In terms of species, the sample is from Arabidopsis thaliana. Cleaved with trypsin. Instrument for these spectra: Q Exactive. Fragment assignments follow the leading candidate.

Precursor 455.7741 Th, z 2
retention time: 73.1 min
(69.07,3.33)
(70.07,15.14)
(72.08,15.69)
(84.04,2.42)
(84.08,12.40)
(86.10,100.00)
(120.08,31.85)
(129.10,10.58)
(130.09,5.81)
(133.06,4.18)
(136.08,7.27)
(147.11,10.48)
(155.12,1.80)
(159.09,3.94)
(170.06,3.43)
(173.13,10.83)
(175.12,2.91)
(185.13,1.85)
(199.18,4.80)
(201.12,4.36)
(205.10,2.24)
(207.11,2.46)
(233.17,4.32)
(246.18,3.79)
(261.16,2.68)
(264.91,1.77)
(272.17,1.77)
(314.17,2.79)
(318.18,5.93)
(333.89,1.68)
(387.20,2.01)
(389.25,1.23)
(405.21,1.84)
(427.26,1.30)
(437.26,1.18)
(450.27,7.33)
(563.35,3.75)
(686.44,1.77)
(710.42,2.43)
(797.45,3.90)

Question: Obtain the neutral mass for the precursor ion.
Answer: 909.534 Da, the result of (m/z minus 1.00728) times 2.

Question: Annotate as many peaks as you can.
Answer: [(147.11, "y1+"), (246.18, "y2+"), (450.27, "y4+"), (563.35, "y5+"), (710.42, "y6+"), (797.45, "y7+"), (201.12, "b2+"), (129.10, "y1-H2O+"), (130.09, "y1-NH3+"), (173.13, "a2+"), (205.10, "int(GF)"), (233.17, "int(FL-CO)"), (261.16, "int(FL)"), (318.18, "int(FLG)"), (405.21, "int(SFLG)"), (72.08, "immonium V"), (84.08, "immonium K-NH3"), (86.10, "immonium L/I"), (120.08, "immonium F")]

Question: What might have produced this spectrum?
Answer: LSFLGFVK
P(correct): 99%
Next best: -